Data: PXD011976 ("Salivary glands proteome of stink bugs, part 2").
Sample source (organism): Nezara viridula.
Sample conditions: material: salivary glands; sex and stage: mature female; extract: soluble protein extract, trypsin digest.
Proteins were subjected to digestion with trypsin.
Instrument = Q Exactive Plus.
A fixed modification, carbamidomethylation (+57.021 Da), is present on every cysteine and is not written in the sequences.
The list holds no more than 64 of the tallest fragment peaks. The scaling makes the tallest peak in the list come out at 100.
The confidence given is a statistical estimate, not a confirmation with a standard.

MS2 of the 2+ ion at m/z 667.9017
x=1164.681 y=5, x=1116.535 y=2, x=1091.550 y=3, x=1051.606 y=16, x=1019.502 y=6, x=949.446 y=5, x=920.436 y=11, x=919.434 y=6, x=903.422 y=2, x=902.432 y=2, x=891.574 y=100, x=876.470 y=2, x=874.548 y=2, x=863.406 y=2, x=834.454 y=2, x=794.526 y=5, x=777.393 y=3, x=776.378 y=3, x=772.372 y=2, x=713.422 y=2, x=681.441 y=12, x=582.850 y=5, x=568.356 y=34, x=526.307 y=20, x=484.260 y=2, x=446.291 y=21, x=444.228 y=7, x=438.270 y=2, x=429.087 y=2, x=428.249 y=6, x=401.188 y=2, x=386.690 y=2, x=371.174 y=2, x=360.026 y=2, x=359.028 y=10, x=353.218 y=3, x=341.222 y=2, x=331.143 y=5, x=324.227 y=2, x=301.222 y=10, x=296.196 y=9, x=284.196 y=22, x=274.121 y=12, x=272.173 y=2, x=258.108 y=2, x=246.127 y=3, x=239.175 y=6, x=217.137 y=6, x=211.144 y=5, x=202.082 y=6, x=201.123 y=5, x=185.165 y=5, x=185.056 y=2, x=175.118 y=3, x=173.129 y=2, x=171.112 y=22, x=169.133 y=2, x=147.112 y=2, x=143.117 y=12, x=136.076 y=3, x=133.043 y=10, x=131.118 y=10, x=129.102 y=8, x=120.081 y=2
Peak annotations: y1 = 175.118, y2 = 272.173, y5 = 568.356, y6 = 681.441, y6^2 = 341.222, y7 = 794.526, y8 = 891.574, y8^2 = 446.291, y9 = 1051.606, y9^2 = 526.307, y10 = 1164.681, y10^2 = 582.850, b2 = 171.112, b3 = 284.196, b4 = 444.228, y8-NH3 = 874.548, a2 = 143.117, int. PI = 211.144, int. LC-CO = 246.127, int. LC = 274.121, int. PIL = 324.227, int. LCP = 371.174, int. LCPI = 484.260, Imm-C(cam) = 133.043
Shortlist:
1. AVLCPILPAKPR (almost certain, 99%)
Modified residues: only the fixed ones | Molecular formula: C61H107N17O14S | Calculated mass: 1333.7904 Da | Error: -1.2 ppm | Cleavages seen: 8 of 11 | Organism: Nezara viridula | Measured neutral mass: 1333.789 Da